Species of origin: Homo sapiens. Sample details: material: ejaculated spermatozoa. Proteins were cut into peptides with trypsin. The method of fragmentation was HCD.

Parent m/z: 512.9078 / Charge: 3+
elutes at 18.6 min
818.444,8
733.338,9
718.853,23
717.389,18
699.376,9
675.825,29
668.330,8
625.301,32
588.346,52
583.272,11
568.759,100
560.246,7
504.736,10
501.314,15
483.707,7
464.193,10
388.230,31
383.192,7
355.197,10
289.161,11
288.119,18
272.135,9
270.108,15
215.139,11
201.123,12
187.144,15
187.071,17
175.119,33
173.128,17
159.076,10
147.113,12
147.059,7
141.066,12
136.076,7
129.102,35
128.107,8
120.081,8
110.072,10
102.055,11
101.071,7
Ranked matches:
#1 ADTLLGSSGRDC[+57.0215]ER (0.99)
Modified residues: carbamidomethylation on C12
Molecular formula: C59H101N21O25S
Precursor mass error: +1.1 ppm
Intensity explained: 50%
Bonds covered: 7 of 13
Protein match: Spermatogenesis-associated protein 6 (SPATA6, Q9NWH7)
Species: Homo sapiens
Neutral mass: 1535.702 Da
Matched peaks:
y1	175.119
y3	464.193
y8(2+)	483.707
y10(2+)	568.759
y11(2+)	625.301
y12(2+)	675.825
y13(2+)	733.338
b2	187.071
b3	288.119
y10-NH3(2+)	560.246
b3-H2O	270.108
b4-H2O	383.192
a2	159.076
internal TL-CO	187.144
internal TL	215.139
internal RD	272.135
imm(E)	102.055